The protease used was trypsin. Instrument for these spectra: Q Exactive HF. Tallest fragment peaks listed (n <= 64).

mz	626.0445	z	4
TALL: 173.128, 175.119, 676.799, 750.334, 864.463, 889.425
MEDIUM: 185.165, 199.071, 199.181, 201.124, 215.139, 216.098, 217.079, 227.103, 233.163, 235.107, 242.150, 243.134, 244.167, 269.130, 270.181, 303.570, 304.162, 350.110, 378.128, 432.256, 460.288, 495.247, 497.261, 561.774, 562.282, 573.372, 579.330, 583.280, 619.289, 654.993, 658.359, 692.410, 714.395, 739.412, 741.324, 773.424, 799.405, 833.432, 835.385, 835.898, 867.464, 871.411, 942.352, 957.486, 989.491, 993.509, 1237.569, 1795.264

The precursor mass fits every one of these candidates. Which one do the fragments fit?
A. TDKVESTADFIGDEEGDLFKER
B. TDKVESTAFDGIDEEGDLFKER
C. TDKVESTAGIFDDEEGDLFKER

Answer: C

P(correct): 0.99
Labelled peaks:
mz,ion
175.12,y1
199.07,b2-H2O
217.08,b2
242.15,internal AGI
304.16,y2
378.13,internal FDD
432.26,y3
497.26,y8++
561.77,y9++
579.33,y4
619.29,y10++
676.80,y11++
692.41,y5
741.32,y12-H2O++
750.33,y12++
835.39,y14++
864.46,y7
871.41,b9-H2O
889.43,b9
993.51,y8
1237.57,y10